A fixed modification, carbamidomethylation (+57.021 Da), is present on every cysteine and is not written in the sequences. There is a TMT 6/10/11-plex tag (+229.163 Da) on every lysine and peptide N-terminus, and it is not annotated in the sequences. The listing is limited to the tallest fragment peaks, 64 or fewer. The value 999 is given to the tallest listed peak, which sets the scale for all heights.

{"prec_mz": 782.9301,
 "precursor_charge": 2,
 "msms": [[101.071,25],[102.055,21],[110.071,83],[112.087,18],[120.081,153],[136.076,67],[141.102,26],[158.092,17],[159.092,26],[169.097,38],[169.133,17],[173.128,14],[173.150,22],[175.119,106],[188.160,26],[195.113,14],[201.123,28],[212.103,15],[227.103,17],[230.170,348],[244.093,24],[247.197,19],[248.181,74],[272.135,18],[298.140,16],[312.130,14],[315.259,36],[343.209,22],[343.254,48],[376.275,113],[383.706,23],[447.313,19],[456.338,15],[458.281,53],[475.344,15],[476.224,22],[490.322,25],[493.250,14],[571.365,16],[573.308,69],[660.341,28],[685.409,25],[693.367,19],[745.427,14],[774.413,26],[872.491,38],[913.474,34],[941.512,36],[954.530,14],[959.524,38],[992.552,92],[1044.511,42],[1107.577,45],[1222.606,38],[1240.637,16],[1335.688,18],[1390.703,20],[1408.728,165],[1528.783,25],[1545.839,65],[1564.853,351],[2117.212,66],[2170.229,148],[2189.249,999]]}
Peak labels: 1564.85 [precursor]; 230.17 [whole tag]; 120.08 [imm. F]; 175.12 [y1]; 992.55 [y9]; 573.31 [b3]; 458.28 [b2]; 343.25 [b1]; 1107.58 [y10]; 959.52 [b7]; 1222.61 [y11]; 872.49 [b6]; 941.51 [b7-H2O]; 315.26 [a1]; 660.34 [b4]; 774.41 [precursor-NH3^2+]; 476.22 [y4-NH3]; 693.37 [y6]; 112.09 [imm. R-NH3]; 272.14 [y2-NH3]; 158.09 [y1-NH3]; 493.25 [y4]
Match: LDDSLVSIFGNR, 0.99
Mods: only the fixed ones; Calculated monoisotopic mass: 1563.8460 Da; Precursor mass error: -0.2 ppm; Explained intensity: 39%; Bonds covered: 8 of 11; Protein match: Peroxiredoxin-5, mitochondrial (PRDX5, P30044); Protein positions: 165-176; Stretches of unproven order: L5-V6, F9-N11

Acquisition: The origin of the sample is Homo sapiens. Recorded for this sample: material: esophageal biopsy; multiplexed: Barrett's esophagus, paired adjacent normal and non-Barrett's control biopsies. The protein sample was treated with trypsin for digestion. Data acquired on Q Exactive HF-X. Multiply charged fragments may be listed at their singly charged m/z, since the data were charge-deconvoluted.